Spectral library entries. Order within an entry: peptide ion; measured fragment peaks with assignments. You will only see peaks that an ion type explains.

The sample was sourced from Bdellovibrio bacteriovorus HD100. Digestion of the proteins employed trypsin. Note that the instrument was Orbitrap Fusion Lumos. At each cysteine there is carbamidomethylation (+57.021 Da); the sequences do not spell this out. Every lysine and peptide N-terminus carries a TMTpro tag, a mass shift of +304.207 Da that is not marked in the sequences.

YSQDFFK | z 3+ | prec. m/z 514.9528
451.319 : 100 = y1; 120.080 : 95 = F immonium; 798.393 : 94 = b4; 598.387 : 72 = y2; 468.277 : 53 = b1; 555.308 : 24 = b2; 537.297 : 15 = b2-H2O; 683.367 : 12 = b3
305.214 : 11 = whole tag; 440.282 : 11 = a1; 781.369 : 9 = b4-NH3; 745.459 : 7 = y3; 917.469 : 6 = a5; 945.461 : 5 = b5; 860.482 : 5 = y4; 655.371 : 4 = a3
299.697 : 4 = y2^2+; 331.123 : 4 = int. SQD; 665.355 : 4 = b3-H2O; 216.097 : 3 = int. SQ; 527.313 : 3 = a2; 244.092 : 3 = int. QD; 780.379 : 2 = b4-H2O; 928.436 : 1 = b5-NH3
Reliability: almost certain, 99%

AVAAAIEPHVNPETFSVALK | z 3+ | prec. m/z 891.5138
930.554 : 100 = b7; 688.429 : 65 = b5; 582.836 : 65 = b9^2+; 635.439 : 46 = y3; 451.318 : 42 = y1; 801.512 : 35 = b6; 1295.748 : 31 = y9; 564.402 : 30 = y2
617.391 : 28 = b4; 235.118 : 27 = int. PH; 689.893 : 24 = b11^2+ iso1; 821.538 : 22 = y5; 207.123 : 22 = int. PH-CO; 689.393 : 21 = b11^2+; 632.370 : 21 = b10^2+; 475.318 : 19 = b2
376.250 : 17 = b1; 546.354 : 16 = b3; 1409.791 : 16 = y10; 448.228 : 15 = int. PHVN; 734.507 : 14 = y4; 1069.653 : 12 = y7; 871.987 : 11 = y13^2+; 968.606 : 11 = y6
334.187 : 8 = int. PHV; 961.508 : 6 = b16-NH3^2+; 305.213 : 5 = whole tag; 1164.663 : 5 = b9; 961.005 : 5 = b16-H2O^2+; 1011.041 : 5 = b17-NH3^2+; 1508.854 : 4 = y11; 1055.565 : 4 = y17-NH3^2+
902.562 : 4 = a7; 1198.693 : 4 = y8; 1742.968 : 4 = y13; 364.160 : 4 = int. EPH; 1027.606 : 3 = b8; 348.256 : 3 = a1; 1377.782 : 3 = b11; 1055.068 : 3 = b18^2+
1392.768 : 3 = y10-NH3
Reliability: almost certain, 99%

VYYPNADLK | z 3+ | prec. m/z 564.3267
451.319 : 100 = y1; 567.345 : 83 = b2; 730.408 : 77 = b3; 404.282 : 49 = b1; 136.075 : 25 = Y immonium; 702.415 : 24 = a3; 212.102 : 21 = int. PN; 679.429 : 21 = y3
305.213 : 15 = whole tag; 398.167 : 13 = int. PNAD; 376.287 : 11 = a1; 750.469 : 9 = y4; 283.139 : 7 = int. PNA; 864.511 : 7 = y5; 539.352 : 6 = a2
Reliability: almost certain, 99%

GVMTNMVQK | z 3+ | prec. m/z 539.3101
807.434 : 100 = b5; 579.378 : 77 = y2; 461.304 : 55 = b2; 451.319 : 53 = y1; 592.344 : 43 = b3; 562.351 : 37 = y2-NH3; 693.391 : 27 = b4; 678.446 : 23 = y3
675.381 : 23 = b4-H2O; 938.475 : 20 = b6; 561.367 : 13 = y2-H2O; 779.438 : 11 = a5; 305.214 : 11 = whole tag; 281.679 : 10 = y2-NH3^2+; 362.235 : 10 = b1; 789.420 : 8 = b5-H2O
216.097 : 8 = int. TN; 433.309 : 7 = a2; 910.477 : 7 = a6; 226.163 : 3 = y1^2+; 290.192 : 3 = y2^2+; 665.397 : 2 = a4; 923.532 : 1 = y5
Reliability: almost certain, 99%